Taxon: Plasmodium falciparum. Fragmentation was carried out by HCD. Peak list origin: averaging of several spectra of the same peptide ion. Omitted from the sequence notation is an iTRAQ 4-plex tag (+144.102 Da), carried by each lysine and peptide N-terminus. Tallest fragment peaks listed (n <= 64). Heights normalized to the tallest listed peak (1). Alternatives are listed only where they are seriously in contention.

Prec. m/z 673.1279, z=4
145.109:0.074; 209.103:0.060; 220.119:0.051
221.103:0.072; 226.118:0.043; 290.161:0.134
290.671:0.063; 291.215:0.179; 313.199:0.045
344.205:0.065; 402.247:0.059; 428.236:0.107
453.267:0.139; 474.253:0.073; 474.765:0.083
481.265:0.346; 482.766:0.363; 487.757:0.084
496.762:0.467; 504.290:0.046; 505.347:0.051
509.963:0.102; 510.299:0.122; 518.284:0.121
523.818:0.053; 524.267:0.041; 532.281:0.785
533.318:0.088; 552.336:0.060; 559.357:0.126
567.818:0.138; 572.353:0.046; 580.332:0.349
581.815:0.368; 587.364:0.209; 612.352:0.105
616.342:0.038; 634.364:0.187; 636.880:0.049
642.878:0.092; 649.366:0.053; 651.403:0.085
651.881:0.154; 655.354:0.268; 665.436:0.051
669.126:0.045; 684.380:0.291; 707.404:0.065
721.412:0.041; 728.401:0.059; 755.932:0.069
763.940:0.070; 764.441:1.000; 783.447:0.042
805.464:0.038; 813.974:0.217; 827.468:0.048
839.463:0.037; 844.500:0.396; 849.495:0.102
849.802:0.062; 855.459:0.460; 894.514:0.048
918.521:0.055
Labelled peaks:
764.441  y11^2+
532.281  b8^2+
496.762  b7^2+
855.459  b6
844.500  y6
581.815  b9^2+
580.332  b4
481.265  b3
684.380  internal PQEGK
813.974  y12^2+
587.364  y8^2+
634.364  y4
291.215  y1
651.881  y9^2+
453.267  a3
510.299  y11^3+ isotope
428.236  b6^2+
612.352  y14^3+
849.495  y13^2+
509.963  y11^3+
642.878  y9-H2O^2+
533.318  y3
487.757  b7-H2O^2+
145.109  intact tag
755.932  y11-NH3^2+
344.205  b2
707.404  y10-NH3^2+
290.671  b4^2+
209.103  internal HA
552.336  a4
402.247  y2-NH3
827.468  y6-NH3
226.118  internal PQ
805.464  y12-NH3^2+
Candidate: AQHVFQHAVPQEGKPITNQK
P(correct): 0.99
PTMs: only the fixed ones; Monoisotopic mass: 2688.4825 Da